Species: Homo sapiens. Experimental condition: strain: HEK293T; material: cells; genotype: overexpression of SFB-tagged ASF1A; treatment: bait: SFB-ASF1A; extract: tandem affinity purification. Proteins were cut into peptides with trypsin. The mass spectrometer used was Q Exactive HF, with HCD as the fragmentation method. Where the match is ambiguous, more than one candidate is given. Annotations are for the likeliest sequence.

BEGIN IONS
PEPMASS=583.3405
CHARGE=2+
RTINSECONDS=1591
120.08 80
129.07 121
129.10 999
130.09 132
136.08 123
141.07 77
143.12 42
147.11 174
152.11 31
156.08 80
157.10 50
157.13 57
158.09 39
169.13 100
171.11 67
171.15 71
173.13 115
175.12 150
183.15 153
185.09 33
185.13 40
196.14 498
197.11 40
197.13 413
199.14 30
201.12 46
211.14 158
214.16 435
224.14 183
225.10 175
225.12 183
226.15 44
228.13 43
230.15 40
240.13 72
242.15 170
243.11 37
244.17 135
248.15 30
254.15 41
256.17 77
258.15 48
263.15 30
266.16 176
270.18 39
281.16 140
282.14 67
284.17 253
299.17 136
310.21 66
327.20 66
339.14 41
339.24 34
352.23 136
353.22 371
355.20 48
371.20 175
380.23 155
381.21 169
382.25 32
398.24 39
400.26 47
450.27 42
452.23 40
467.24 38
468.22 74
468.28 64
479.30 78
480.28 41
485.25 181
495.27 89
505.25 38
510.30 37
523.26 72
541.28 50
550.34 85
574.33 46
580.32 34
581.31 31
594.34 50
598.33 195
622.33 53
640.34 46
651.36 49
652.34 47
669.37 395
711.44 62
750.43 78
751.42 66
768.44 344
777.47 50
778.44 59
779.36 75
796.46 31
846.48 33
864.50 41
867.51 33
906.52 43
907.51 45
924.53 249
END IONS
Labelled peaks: y1-H2O = 129.10, y1-NH3 = 130.09, int(LG-CO) = 143.12, y1 = 147.11, int(GV) = 157.10, int(AL-CO) = 157.13, int(LG) = 171.11, int(VV-CO) = 171.15, int(AL) = 185.13, int(SH-CO) = 197.11, int(VV) = 199.14, a2 = 214.16, b2-H2O = 224.14, int(SH) = 225.10, b2-NH3 = 225.12, int(LN) = 228.13, b2 = 242.15, int(GVV) = 256.17, y2-H2O = 266.16, int(LGV) = 270.18, b3-H2O = 281.16, b3-NH3 = 282.14, y2 = 284.17, b3 = 299.17, int(GVVA) = 327.20, int(NSH) = 339.14, y3 = 371.20, b4-H2O = 380.23, b4-NH3 = 381.21, b4 = 398.24, int(LNSH) = 452.23, y4-H2O = 467.24, y4-NH3 = 468.22, b5-H2O = 479.30, b5-NH3 = 480.28, y4 = 485.25, b6-H2O = 550.34, precursor-H2O²⁺ = 574.33, y5-H2O = 580.32, y5-NH3 = 581.31, y5 = 598.33, y6-H2O = 651.36, y6-NH3 = 652.34, y6 = 669.37, y7-H2O = 750.43, y7-NH3 = 751.42, y7 = 768.44, b8-H2O = 777.47, b8-NH3 = 778.44, b9-H2O = 864.50, y8 = 867.51, y9-H2O = 906.52, y9 = 924.53
Best match: QLGVVALNSHK
Certainty: 0.99
Theoretical neutral mass: 1164.6615 Da
Precursor mass error: +4.2 ppm
Share of listed intensity explained: 61%
Precursor neutral mass: 1164.666 Da
Order not shown by the fragments: Q1-L2